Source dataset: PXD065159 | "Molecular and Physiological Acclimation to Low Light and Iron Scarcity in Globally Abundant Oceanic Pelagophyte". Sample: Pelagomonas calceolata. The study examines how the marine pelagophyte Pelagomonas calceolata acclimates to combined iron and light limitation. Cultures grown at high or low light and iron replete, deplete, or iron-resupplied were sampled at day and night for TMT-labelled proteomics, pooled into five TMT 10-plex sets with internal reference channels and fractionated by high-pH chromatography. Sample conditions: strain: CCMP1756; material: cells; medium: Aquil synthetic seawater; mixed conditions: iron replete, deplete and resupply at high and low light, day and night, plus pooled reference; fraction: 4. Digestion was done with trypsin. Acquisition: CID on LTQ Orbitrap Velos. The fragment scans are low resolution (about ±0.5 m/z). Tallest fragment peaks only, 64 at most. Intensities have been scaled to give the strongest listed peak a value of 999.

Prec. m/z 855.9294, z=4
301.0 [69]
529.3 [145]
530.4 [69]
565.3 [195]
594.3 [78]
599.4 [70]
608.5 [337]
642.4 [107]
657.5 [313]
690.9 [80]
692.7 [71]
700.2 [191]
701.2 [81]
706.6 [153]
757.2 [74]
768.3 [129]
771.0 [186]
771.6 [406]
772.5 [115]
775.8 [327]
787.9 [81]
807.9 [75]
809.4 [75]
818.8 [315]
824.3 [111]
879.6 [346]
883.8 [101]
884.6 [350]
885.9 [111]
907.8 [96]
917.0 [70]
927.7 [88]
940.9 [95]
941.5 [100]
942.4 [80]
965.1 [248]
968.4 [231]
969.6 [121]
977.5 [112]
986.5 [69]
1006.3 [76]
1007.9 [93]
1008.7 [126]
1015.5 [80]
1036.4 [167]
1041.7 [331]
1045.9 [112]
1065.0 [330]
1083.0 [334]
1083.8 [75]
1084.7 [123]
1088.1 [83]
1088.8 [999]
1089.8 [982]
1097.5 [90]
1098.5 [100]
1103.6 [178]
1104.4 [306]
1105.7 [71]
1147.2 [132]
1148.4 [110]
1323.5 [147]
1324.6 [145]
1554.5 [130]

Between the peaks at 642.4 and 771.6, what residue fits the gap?
Gap 129.2: glutamate (E), residue mass 129.0.

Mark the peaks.
ion	m/z
y5	768.3
y7	968.4
y8	1097.5
y10	1323.5
y15^2	940.9
y18^2	1103.6
y19^2	1147.2
y22^3	965.1
y23^3	1007.9
b1	301.0
b3	529.3
b4	642.4
b5	771.6
b6^2	565.3
b9^2	706.6
b10^2	771.0
b13^2	907.8
b15^3	700.2
b16^2	1098.5
b17^3	775.8
b18^3	818.8
b24^3	1083.0
b7^2 or y4	608.5
b3 13C	530.4
b5 13C	772.5
y7 13C	969.6
y10 13C	1324.6

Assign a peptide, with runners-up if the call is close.
(+229.16)-AVELEK(+229.16)SPVESEGRQPEETVC(+57.02)C(+57.02)C(+57.02)IR
Assignment confidence: 99%

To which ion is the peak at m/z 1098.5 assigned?
What appears at m/z 1098.5 is b16^2, namely the first 16 residues (AVELEKSPVESEGRQP), charge 2+.

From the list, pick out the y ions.
y5, y7, y8, y10, y15, y18, y19, y22 and y23.